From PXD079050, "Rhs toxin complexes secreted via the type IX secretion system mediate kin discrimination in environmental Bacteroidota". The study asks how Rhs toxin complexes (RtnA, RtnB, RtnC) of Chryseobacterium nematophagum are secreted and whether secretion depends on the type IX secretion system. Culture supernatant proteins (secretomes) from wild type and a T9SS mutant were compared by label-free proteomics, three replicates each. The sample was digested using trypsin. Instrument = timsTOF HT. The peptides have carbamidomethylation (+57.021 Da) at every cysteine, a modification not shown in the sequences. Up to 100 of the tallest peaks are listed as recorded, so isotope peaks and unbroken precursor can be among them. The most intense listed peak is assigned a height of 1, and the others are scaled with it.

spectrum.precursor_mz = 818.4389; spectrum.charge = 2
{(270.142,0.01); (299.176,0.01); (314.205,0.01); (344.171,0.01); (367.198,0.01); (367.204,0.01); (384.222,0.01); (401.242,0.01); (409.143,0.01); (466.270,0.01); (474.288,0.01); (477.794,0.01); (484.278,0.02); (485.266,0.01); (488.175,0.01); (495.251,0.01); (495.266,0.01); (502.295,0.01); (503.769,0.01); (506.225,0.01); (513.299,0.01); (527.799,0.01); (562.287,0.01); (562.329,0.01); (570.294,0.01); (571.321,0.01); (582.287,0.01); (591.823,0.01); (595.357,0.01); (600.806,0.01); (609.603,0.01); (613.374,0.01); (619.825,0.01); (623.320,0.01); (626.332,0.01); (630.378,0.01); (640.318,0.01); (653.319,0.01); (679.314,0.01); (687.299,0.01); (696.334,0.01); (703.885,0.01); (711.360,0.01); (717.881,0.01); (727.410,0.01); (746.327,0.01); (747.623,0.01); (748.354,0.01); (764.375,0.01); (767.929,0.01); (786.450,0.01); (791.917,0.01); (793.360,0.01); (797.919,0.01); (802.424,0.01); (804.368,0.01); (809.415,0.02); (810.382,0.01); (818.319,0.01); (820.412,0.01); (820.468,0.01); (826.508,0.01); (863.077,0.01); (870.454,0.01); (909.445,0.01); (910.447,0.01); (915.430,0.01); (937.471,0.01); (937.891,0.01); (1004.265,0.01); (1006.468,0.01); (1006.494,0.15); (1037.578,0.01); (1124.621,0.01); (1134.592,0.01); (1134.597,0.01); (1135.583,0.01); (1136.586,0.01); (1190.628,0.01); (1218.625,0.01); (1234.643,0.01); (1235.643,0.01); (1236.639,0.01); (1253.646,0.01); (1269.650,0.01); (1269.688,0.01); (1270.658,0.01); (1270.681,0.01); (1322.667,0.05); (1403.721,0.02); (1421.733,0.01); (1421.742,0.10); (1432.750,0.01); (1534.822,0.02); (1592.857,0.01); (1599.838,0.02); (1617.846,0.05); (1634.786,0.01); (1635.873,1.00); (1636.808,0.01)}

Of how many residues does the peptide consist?
Peptide length = 15 residues.

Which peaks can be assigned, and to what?
b3 314.21, y3 367.20, b4 401.24, b5-H2O 484.28, y4 495.25, b5 502.30, b10 2+ 527.80, b11 2+ 571.32, y5 582.29, b12-H2O 2+ 626.33, b6 630.38, y12-NH3 2+ 653.32, y6-NH3 679.31, y6 696.33, y7-NH3 793.36, y7 810.38, b8 826.51, y8 909.45, y8 isotope 910.45, y9 1006.49, b10-NH3 1037.58, y10 1134.60, y11-NH3 1218.63, b12 1269.69, b12 isotope 1270.68, y12 1322.67, y13-H2O 1403.72, y13 1421.74, b13 1432.75, y14 1534.82, p 1635.87

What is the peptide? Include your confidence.
TIVSTKPVNNSQYGK
Assignment confidence: 0.99
Lower-ranked matches: none in contention

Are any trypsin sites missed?
No, none.

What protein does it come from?
LysM peptidoglycan-binding domain-containing protein (D1631_01770, A0A3M7TBZ6), residues 64 to 78; it is shared, with other genes numbering 1.

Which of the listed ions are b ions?
b3, b4, b5, b6, b8, b10, b11, b12 and b13.